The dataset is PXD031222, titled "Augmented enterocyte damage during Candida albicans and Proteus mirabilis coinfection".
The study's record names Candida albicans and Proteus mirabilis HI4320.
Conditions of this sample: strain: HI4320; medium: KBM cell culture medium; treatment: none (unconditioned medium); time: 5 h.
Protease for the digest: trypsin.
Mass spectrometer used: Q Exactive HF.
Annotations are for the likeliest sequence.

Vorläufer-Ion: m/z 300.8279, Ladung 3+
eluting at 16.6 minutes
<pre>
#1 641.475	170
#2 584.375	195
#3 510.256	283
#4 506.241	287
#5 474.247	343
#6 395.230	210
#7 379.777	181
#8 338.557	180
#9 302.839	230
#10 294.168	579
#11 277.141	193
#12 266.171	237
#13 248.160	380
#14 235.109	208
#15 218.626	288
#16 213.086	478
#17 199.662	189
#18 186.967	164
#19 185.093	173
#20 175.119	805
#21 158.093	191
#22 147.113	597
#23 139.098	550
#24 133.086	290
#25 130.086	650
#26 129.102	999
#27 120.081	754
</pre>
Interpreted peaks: imm. F 120.081, y1-18 129.102, y1-17 130.086, y1 147.113, int. PD-28 185.093, int. PD 213.086, y2 248.160, a2 266.171, b2-17 277.141, b2 294.168, y3 395.230, b4 506.241, y4 510.256
First choice: RHPDFTK (very high)
Mods: none; Theoretical neutral mass: 899.4613 Da; Bond coverage: 5 of 6; Neutral mass: 899.462 Da; Order not shown by the fragments: R1-H2